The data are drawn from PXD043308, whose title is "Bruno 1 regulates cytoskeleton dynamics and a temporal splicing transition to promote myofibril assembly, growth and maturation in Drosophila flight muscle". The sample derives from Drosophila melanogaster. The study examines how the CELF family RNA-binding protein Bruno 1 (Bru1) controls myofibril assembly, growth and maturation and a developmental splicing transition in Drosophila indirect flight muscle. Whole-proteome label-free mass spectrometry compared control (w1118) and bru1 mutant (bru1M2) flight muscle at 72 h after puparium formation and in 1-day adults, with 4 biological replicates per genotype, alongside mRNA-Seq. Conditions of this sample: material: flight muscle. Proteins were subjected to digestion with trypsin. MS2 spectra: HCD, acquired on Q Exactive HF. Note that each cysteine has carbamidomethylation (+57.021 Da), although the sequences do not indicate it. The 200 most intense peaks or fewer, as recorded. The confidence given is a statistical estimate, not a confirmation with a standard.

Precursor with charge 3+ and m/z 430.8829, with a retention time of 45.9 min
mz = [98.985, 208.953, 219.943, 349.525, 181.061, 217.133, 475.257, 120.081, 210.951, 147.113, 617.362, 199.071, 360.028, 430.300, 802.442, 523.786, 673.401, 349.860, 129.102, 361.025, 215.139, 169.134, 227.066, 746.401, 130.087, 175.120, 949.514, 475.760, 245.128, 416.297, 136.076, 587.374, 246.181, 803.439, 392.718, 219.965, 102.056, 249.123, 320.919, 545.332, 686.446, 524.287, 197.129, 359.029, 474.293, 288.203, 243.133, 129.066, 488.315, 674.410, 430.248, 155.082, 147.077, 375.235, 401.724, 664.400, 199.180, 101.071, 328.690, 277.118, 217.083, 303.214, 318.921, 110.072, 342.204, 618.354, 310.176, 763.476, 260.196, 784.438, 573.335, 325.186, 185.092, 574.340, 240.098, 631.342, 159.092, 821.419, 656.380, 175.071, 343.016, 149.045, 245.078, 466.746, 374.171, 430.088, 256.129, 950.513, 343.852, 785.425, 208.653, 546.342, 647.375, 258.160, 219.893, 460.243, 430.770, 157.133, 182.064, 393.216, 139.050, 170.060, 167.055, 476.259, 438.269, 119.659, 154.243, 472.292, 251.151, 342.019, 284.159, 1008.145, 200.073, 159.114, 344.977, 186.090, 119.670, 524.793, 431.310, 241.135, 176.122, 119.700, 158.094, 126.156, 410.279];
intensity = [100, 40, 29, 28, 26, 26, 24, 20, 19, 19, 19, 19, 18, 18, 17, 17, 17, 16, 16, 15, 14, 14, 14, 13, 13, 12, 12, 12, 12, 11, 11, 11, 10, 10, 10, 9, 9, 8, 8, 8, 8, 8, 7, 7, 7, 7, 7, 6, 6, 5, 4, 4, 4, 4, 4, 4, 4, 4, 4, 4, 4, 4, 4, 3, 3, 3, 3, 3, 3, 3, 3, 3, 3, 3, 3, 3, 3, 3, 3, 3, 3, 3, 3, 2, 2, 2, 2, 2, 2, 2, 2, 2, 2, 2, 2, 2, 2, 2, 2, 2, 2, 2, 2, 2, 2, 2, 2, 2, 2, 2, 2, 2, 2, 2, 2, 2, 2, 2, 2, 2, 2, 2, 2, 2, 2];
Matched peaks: imm Q = 101.071 | a1 = 102.056 | imm F = 120.081 | y1-H2O = 129.102 | y1-NH3 = 130.087 | y1 = 147.113 | y3²⁺ = 208.653 | a2 = 217.083 | b2-H2O = 227.066 | b2 = 245.078 | y2 = 303.214 | y5-NH3²⁺ = 328.690 | y8³⁺ = 349.525 | y8³⁺ M+1 = 349.860 | internal PFE = 374.171 | y6-H2O²⁺ = 392.718 | y6-H2O²⁺ M+1 = 393.216 | y6²⁺ = 401.724 | y3 = 416.297 | y7-NH3²⁺ = 466.746 | y7²⁺ = 475.257 | y7²⁺ M+1 = 475.760 | y7²⁺ M+2 = 476.259 | y8²⁺ = 523.786 | y8²⁺ M+1 = 524.287 | y8²⁺ M+2 = 524.793 | y4 = 545.332 | y5-NH3 = 656.380 | y5 = 673.401 | y5 M+1 = 674.410 | y6-H2O = 784.438 | y6-NH3 = 785.425 | y6 = 802.442 | y6 M+1 = 803.439 | y7 = 949.514 | y7 M+1 = 950.513
Call: EDPFEQELRK
ID confidence: 99%
Formula: C56H87N15O20; Calculated mass: 1289.6252 Da; Precursor error: +1.3 ppm; Explained intensity: 33%; Cleavages seen: 8 of 9; Source protein: Aspartyl beta-hydroxylase, isoform L (Asph, A0A0B4KFS5); Measured neutral mass: 1289.627 Da; Residues whose order the peaks leave open: E1-D2